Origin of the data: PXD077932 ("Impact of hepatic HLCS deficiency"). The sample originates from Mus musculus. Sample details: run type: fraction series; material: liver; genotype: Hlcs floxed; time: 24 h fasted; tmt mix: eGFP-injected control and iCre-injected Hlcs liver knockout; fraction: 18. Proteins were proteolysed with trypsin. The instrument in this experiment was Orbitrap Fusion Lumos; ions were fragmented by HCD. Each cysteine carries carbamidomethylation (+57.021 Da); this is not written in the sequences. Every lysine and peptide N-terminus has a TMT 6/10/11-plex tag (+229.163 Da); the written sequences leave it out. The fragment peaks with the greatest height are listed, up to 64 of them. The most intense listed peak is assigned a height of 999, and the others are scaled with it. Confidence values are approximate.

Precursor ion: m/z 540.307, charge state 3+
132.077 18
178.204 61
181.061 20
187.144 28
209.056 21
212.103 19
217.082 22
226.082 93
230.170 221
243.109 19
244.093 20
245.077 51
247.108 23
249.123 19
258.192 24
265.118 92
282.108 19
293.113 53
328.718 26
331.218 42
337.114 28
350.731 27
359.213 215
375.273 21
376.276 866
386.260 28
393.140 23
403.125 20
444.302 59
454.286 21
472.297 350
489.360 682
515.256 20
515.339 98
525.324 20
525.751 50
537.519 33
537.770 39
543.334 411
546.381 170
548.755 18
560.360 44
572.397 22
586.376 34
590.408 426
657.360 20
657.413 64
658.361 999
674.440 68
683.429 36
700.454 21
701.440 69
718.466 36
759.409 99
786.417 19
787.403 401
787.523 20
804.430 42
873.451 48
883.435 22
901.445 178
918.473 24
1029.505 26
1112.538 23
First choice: ELADENQTLK
Estimated probability: 99%
Molecular formula: C64[13C]8H121N15[15N]2O24 | Theoretical neutral mass: 1617.8979 Da | Intensity explained: 82% | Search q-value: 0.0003 | Source protein: NSFL1 cofactor p47 (Nsfl1c, Q9CZ44) | Protein's organism: Mus musculus | Order taken from the database: none
Peak labels: internal DE-CO at 217.082; internal EN-H2O at 226.082; tag ion at 230.170; internal NQ at 243.109; internal EN at 244.093; internal DE at 245.077; a1 at 331.218; y4-H2O++ at 350.731; b1 at 359.213; y1 at 376.276; a2 at 444.302; b2-H2O at 454.286; b2 at 472.297; y2 at 489.360; a3 at 515.339; b3-H2O at 525.324; b3 at 543.334; y3-H2O at 572.397; y3 at 590.408; b4 at 658.361; y4-H2O at 700.454; y4-NH3 at 701.440; y4 at 718.466; a5 at 759.409; b5 at 787.403; a6 at 873.451; b6-H2O at 883.435; b6 at 901.445; b7 at 1029.505; b8-H2O at 1112.538